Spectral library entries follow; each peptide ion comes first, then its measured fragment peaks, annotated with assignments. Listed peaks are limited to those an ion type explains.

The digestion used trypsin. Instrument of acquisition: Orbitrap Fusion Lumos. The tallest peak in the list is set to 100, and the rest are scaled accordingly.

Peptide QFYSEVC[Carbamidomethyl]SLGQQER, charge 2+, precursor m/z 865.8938
977.444 / 100.0 y8
1292.586 / 61.4 y11
1076.511 / 59.7 y9
1455.645 / 54.7 y12
617.299 / 41.3 y5
817.414 / 40.9 y7
136.075 / 40.6 imm(Y)
248.139 / 38.5 a2
1205.556 / 26.9 y10
276.134 / 22.2 b2
258.124 / 21.5 b2-18
439.198 / 15.9 b3
175.119 / 15.7 y1
730.383 / 15.6 y6
199.071 / 14.9 int(SE-18)
422.170 / 10.0 b3-17
217.081 / 9.2 int(SE)
233.091 / 8.9 int(YS-18)
120.081 / 8.6 imm(F)
421.186 / 7.8 b3-18
960.413 / 7.4 y8-17
432.218 / 7.2 y3
637.261 / 6.6 b5-18
509.201 / 6.0 b4-17
304.160 / 5.9 y2
380.146 / 5.8 int(YSE)
736.321 / 5.8 b6-18
638.251 / 5.3 b5-17
362.134 / 4.7 int(YSE-18)
560.277 / 4.5 y4
259.105 / 4.4 b2-17
283.143 / 4.4 int(FY-28)
415.191 / 4.3 y3-17
223.107 / 4.2 int(YS-28)
508.218 / 4.2 b4-18
251.102 / 4.2 int(YS)
600.270 / 4.1 y5-17
316.150 / 4.0 int(SEV)
1187.538 / 3.7 y10-18
101.070 / 3.5 a1
1275.571 / 3.3 y11-17
1274.583 / 3.3 y11-18
398.168 / 2.8 int(FYS)
1059.484 / 2.8 y9-17
158.092 / 2.6 y1-17
959.424 / 2.6 y8-18
311.138 / 1.9 int(FY)
713.361 / 1.9 y6-17
287.134 / 1.8 y2-17
248.068 / 1.8 int(C[Carbamidomethyl]S)
189.087 / 1.7 int(SE-28)
479.214 / 1.7 int(YSEV)
361.153 / 1.7 int(C[Carbamidomethyl]SL)
1437.640 / 1.7 y12-18
1438.626 / 1.7 y12-17
1058.507 / 1.6 y9-18
543.253 / 1.6 y4-17
542.266 / 1.6 y4-18
655.268 / 1.4 b5
183.111 / 1.4 int(SL-18)
526.227 / 1.3 b4
201.121 / 1.2 int(SL)
133.042 / 1.2 imm(C(cam))
Reliability: 99%